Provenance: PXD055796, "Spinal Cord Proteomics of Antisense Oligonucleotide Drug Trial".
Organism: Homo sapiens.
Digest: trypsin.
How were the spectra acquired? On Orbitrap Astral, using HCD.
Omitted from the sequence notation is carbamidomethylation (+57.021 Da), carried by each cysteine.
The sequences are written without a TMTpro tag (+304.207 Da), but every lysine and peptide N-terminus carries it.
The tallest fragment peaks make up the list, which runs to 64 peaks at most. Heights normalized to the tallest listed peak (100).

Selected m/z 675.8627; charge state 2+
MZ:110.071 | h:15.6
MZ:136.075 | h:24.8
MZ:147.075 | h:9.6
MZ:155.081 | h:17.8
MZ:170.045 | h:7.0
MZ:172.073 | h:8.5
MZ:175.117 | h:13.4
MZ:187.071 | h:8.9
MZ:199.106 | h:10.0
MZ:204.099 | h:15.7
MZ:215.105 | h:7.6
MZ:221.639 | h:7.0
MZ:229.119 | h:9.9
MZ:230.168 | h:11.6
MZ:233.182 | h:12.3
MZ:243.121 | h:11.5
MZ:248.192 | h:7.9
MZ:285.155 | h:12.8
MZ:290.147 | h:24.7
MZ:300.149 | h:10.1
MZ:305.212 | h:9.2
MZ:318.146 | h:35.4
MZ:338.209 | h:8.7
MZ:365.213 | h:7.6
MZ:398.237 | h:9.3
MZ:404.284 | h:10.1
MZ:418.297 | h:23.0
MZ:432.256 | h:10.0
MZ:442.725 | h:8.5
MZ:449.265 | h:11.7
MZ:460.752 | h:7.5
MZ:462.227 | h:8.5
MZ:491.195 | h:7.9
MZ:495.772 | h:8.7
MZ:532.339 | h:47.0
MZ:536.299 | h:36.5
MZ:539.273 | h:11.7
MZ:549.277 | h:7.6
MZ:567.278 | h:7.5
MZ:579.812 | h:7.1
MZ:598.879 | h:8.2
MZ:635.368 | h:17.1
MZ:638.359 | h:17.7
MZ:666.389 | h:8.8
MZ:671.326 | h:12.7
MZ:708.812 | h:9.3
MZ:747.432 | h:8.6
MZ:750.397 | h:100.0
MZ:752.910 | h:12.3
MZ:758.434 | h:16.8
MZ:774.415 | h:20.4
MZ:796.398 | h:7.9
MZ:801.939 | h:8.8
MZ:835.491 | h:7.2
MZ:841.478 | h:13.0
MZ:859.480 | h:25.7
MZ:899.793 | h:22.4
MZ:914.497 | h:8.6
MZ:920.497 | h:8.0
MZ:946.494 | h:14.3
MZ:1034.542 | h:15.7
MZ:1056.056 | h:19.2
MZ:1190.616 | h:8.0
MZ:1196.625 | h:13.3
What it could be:
1. GSSVDLGNLGQ: high, 99%
PTMs: only the fixed ones | Elemental formula: C50[13C]7H96N14[15N]2O21 | Monoisotopic mass: 1349.7111 Da | Backbone bonds with an ion: 8 of 10 | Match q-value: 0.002 | Protein match: cAMP-dependent protein kinase type II-alpha regulatory subunit (PRKAR2A, P13861) | Position in protein: 394-404 | Neutral mass: 1349.711 Da | Order not fixed by the main ion series: G1-S2, L6-G7
Annotation:
b5	750.397
b3	536.299
b4	635.368
y2	204.099
b8	1034.542
internal LGN	285.155
b2	449.265
y1	147.075
internal LGNL	398.237
intact tag	305.212
y2-NH3	187.071
b7	920.497